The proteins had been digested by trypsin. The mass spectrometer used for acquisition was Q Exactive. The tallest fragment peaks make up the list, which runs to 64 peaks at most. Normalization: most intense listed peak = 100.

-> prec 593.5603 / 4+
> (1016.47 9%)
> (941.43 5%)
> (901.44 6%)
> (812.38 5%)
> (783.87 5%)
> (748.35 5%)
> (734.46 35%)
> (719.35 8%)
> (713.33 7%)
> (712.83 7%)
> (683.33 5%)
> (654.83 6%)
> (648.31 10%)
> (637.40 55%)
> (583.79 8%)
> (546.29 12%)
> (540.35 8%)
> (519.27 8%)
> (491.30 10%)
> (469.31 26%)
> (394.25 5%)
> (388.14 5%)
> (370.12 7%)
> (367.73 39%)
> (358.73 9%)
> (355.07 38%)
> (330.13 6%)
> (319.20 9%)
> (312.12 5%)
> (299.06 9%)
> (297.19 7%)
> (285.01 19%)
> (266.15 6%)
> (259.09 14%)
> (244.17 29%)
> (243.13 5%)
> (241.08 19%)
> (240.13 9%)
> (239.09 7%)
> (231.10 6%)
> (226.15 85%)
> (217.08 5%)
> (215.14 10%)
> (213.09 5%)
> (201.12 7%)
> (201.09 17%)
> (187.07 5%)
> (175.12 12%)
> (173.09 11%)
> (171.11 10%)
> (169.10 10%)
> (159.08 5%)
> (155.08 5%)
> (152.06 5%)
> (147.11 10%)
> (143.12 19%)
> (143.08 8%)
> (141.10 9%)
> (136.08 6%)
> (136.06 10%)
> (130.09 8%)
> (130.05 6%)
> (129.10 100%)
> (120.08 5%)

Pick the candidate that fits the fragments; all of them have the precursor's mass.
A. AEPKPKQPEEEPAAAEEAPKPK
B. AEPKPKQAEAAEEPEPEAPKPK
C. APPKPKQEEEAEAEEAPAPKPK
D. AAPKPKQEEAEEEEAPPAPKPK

AAPKPKQEEAEEEEAPPAPKPK, candidate D. b and y ions matched to peaks: 6 for A, 5 for B, 11 for C and 14 for D.

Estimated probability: 99%
Interpreted peaks: {"129.10": "y1-H2O+", "226.15": "y2-H2O+", "637.40": "y6+", "367.73": "y7++", "734.46": "y7+", "244.17": "y2+", "469.31": "y4+", "147.11": "y1+", "491.30": "PPAPK internal", "319.20": "y6++", "240.13": "b3+", "143.08": "b2+", "719.35": "b13++", "130.09": "y1-NH3+", "540.35": "y5+", "297.19": "b6++", "370.12": "EEE-H2O internal", "654.83": "b12++", "330.13": "EEA internal", "266.15": "APP internal", "312.12": "EEA-H2O internal", "388.14": "EEE internal", "683.33": "PKQEEA internal", "783.87": "b14++"}